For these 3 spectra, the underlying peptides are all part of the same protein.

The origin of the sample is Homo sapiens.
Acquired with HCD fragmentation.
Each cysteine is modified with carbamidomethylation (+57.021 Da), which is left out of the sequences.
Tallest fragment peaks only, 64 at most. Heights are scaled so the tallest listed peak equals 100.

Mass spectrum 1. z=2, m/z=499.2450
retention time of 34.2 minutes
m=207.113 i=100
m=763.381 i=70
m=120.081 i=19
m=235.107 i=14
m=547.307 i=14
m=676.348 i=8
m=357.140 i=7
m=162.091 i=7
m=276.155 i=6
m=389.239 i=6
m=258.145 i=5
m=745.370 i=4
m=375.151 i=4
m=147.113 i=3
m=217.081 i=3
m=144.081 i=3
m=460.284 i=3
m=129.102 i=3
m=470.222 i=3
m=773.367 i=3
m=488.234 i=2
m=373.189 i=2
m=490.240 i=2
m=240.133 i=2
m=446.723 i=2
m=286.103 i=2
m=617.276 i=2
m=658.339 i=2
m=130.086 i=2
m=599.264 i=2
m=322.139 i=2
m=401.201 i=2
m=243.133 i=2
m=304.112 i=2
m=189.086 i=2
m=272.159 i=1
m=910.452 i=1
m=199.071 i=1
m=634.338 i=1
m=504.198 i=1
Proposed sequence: SFSESALEK
Confidence: high
Assignments: 120.081 (imm(F)), 129.102 (y1-H2O), 130.086 (y1-NH3), 147.113 (y1), 189.086 (internal SE-CO), 199.071 (internal SE-H2O), 207.113 (a2), 217.081 (internal SE), 235.107 (b2), 243.133 (internal LE), 258.145 (y2-H2O), 272.159 (internal SAL), 276.155 (y2), 286.103 (internal SES-H2O), 304.112 (internal SES), 322.139 (b3), 373.189 (y7-H2O++), 375.151 (internal SESA), 389.239 (y3), 401.201 (internal ESAL), 446.723 (y8-H2O++), 490.240 (prec-H2O++), 547.307 (y5), 658.339 (y6-H2O), 676.348 (y6), 745.370 (y7-H2O), 763.381 (y7), 910.452 (y8)

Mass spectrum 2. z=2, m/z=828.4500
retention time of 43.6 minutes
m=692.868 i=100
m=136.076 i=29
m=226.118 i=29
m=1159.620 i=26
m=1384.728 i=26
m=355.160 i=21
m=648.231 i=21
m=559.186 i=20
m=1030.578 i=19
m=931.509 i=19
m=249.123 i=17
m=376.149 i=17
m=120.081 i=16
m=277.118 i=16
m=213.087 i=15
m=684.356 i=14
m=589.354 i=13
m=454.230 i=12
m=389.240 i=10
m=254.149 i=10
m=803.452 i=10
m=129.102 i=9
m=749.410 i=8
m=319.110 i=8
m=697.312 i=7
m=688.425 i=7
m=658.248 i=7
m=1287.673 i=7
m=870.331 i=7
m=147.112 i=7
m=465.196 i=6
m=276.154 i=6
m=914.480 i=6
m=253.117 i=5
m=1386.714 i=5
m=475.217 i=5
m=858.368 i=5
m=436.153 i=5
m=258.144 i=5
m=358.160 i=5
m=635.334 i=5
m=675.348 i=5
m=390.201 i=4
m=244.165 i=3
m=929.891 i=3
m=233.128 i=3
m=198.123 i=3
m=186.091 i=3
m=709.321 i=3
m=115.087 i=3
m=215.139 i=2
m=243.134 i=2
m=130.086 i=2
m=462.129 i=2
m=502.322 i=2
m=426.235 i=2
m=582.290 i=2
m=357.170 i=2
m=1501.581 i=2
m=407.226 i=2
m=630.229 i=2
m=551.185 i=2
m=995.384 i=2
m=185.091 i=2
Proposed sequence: ASLPQEVQDVSLLEK
Confidence: fairly high
Assignments: 129.102 (y1-H2O), 130.086 (y1-NH3), 147.112 (y1), 198.123 (internal PQ-CO), 215.139 (internal LE-CO), 226.118 (internal PQ), 243.134 (internal LE), 244.165 (a3), 254.149 (b3-H2O), 258.144 (y2-H2O), 276.154 (y2), 355.160 (internal PQE), 389.240 (y3), 426.235 (internal SLPQ), 454.230 (internal PQEV), 502.322 (y4), 582.290 (internal PQEVQ), 589.354 (y5), 635.334 (y11-H2O++), 684.356 (y12-NH3++), 688.425 (y6), 692.868 (y12++), 697.312 (internal PQEVQD), 749.410 (y13++), 803.452 (y7), 914.480 (y8-NH3), 931.509 (y8), 1030.578 (y9), 1159.620 (y10), 1287.673 (y11), 1384.728 (y12)

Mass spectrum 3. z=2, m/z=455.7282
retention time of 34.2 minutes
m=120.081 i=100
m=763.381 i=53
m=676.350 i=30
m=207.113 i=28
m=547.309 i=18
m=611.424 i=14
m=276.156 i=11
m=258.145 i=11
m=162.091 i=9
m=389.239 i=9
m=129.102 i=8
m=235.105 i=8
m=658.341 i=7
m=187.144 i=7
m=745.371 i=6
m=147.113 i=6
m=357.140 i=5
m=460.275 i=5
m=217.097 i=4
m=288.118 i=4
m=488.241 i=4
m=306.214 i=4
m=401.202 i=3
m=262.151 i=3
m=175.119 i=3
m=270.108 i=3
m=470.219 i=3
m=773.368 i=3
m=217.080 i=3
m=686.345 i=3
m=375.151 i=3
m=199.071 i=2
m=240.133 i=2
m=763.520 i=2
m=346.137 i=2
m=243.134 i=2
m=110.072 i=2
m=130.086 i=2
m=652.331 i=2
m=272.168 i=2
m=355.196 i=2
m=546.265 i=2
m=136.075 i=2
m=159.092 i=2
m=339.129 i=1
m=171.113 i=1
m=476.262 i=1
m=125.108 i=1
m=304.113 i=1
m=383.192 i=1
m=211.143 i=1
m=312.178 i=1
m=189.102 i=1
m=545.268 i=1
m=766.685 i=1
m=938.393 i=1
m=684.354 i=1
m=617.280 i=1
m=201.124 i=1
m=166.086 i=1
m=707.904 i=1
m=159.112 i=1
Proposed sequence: FSESALEK
Confidence: high
Assignments: 120.081 (imm(F)), 129.102 (y1-H2O), 130.086 (y1-NH3), 147.113 (y1), 199.071 (internal SE-H2O), 207.113 (a2), 217.080 (internal SE), 217.097 (b2-H2O), 235.105 (b2), 243.134 (internal LE), 258.145 (y2-H2O), 270.108 (internal ESA-H2O), 276.156 (y2), 288.118 (internal ESA), 304.113 (internal SES), 346.137 (b3-H2O), 375.151 (internal SESA), 389.239 (y3), 401.202 (internal ESAL), 460.275 (y4), 547.309 (y5), 658.341 (y6-H2O), 676.350 (y6), 745.371 (y7-H2O), 763.381 (y7)

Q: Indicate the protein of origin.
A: Regulation of nuclear pre-mRNA domain-containing protein 1B (RPRD1B, Q9NQG5).

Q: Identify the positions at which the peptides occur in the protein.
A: SFSESALEK (3-11), FSESALEK (4-11), ASLPQEVQDVSLLEK (202-216).

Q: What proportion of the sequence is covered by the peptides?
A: Out of 326 residues, 24; that is 7%.